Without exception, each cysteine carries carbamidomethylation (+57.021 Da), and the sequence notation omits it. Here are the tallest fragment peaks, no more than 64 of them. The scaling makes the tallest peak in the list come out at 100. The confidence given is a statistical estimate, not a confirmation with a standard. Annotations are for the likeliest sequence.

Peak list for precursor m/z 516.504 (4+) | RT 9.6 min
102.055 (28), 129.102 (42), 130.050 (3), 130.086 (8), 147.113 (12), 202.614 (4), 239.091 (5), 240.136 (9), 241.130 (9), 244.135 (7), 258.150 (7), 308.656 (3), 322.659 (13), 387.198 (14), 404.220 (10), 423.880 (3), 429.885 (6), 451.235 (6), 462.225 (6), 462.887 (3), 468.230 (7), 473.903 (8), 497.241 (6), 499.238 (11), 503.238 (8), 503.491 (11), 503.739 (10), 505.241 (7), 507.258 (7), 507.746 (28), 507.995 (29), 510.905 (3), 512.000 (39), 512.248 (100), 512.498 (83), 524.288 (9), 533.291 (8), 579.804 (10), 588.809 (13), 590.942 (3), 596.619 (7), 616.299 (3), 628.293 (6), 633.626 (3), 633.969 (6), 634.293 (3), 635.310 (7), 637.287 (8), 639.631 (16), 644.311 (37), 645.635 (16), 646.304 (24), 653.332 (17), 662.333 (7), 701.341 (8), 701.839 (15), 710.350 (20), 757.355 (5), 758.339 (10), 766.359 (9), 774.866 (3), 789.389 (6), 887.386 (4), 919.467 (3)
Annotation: {"147.113": "y1 +K", "533.291": "y4 +EKE", "662.333": "y5 +E", "919.467": "y7 +EK", "524.288": "y8²⁺ +K", "588.809": "y9²⁺ +E", "653.332": "y10²⁺ +E", "710.350": "y11²⁺ +N", "473.903": "y11³⁺", "774.866": "y12²⁺ +E", "387.198": "b3 +TRE", "322.659": "b5²⁺ +QE", "758.339": "b6 +N", "887.386": "b7 +E", "637.287": "b10²⁺ +EKE", "701.341": "b11²⁺ +K", "510.905": "b12³⁺ +E", "596.619": "b14³⁺ +EK", "639.631": "b15³⁺ +E", "129.102": "y1-H2O", "130.086": "y1-NH3", "451.235": "y7-H2O²⁺", "579.804": "y9-H2O²⁺", "701.839": "y11-NH3²⁺", "766.359": "y12-NH3²⁺", "241.130": "b2-NH3", "497.241": "b4-H2O", "512.000": "precursor-H2O⁴⁺", "512.248": "precursor-NH3⁴⁺", "102.055": "imm(E)", "512.498": "precursor-NH3⁴⁺ M+1"}
Leading candidate: TREQENEEKEKEEKEK
Reliability: 0.99
Modifications: none
Formula: C83H139N25O36
Theoretical neutral mass: 2061.9815 Da
Share of listed intensity explained: 64%
Organism: Homo sapiens
Observed mass: 2061.987 Da
Order not shown by the fragments: T1-E3, E13-K14

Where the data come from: This sample is of Homo sapiens origin. Conditions of this sample: strain: HEK293T; medium: DMEM with 10% fetal calf serum and 2 mM glutamine; method: Q Exactive, HCD, label-free. The protein sample was treated with trypsin for digestion. The fragmentation method was HCD.